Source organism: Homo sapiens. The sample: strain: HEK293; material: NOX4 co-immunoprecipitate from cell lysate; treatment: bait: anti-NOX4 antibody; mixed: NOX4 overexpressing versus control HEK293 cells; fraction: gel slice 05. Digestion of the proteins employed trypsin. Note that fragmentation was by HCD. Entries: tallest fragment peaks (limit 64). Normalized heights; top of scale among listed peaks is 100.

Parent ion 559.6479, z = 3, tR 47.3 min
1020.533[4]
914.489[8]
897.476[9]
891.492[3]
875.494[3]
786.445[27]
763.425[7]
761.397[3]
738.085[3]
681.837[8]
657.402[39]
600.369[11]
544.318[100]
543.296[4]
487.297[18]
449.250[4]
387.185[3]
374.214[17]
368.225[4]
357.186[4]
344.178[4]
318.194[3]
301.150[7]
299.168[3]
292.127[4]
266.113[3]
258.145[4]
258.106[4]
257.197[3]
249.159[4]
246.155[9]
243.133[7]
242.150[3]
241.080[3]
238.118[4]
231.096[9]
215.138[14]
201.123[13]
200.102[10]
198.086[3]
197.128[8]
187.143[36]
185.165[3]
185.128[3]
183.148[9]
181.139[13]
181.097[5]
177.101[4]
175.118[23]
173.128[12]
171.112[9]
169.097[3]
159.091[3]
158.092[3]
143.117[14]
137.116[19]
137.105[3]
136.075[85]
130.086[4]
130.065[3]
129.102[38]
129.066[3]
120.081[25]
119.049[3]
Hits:
* KKTELYQELGLQAR, probability 0.99
PTMs: none
Calculated mass: 1675.9257 Da
Error: -2.3 ppm
Bond coverage: 9 of 13
Taxon: Homo sapiens
Observed mass: 1675.922 Da
What each peak is:
175.118  y1
246.155  y2
374.214  y3
544.318  y5
657.402  y6
786.445  y7
257.197  b2
129.102  b2++
600.369  b5
763.425  b6
891.492  b7
1020.533  b8
158.092  y1-NH3
357.186  y3-NH3
897.476  y8-NH3
171.112  b3-NH3++
200.102  int(QA)
215.138  int(EL-CO)
231.096  int(TE)
242.150  int(LQ)
243.133  int(EL)
258.106  int(QE)
292.127  int(YQ)
299.168  int(GLQ)
344.178  int(TEL)
136.075  Imm-Y